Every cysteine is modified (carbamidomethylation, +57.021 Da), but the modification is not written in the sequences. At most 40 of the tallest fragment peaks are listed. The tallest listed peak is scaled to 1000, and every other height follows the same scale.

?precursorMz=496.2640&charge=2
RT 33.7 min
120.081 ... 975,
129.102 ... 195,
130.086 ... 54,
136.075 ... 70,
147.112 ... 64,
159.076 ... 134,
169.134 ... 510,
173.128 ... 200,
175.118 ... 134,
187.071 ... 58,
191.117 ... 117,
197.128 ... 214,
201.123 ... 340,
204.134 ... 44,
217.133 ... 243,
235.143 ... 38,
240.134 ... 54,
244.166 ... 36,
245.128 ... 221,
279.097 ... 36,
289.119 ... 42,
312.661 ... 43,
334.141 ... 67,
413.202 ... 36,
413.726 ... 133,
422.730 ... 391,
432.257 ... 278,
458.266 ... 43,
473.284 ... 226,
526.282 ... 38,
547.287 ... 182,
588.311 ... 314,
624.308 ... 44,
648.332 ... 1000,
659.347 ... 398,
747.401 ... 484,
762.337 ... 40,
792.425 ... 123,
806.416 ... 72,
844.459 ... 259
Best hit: FPVTDAVSR (99%)
Molecular formula: C44H70N12O14
Calculated monoisotopic mass: 990.5134 Da
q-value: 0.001
Taxon: Canis lupus
Measured neutral mass: 990.513 Da
Peak annotations: 120.08: immonium F | 169.13: int. PV-CO | 173.13: int. VT-CO | 175.12: y1 | 197.13: int. PV | 201.12: int. VT | 217.13: a2 | 245.13: b2 | 413.20: int. PVTD | 413.73: y8-H2O^2 | 422.73: y8^2 | 432.26: y4 | 547.29: y5 | 648.33: y6 | 747.40: y7 | 844.46: y8
Likely also present: DAFADAVQR [z=2] - 187.07: b2 | 334.14: b3 | 473.28: y4 | 588.31: y5 | 659.35: y6 | 806.42: y7

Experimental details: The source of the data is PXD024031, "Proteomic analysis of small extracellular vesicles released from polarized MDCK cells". The sample was taken from Canis lupus familiaris. The sample: strain: MDCK; material: small extracellular vesicles (100,000 g pellet) from conditioned medium; medium: culture medium without fetal bovine serum. The protease used was trypsin. Instrument: Q Exactive.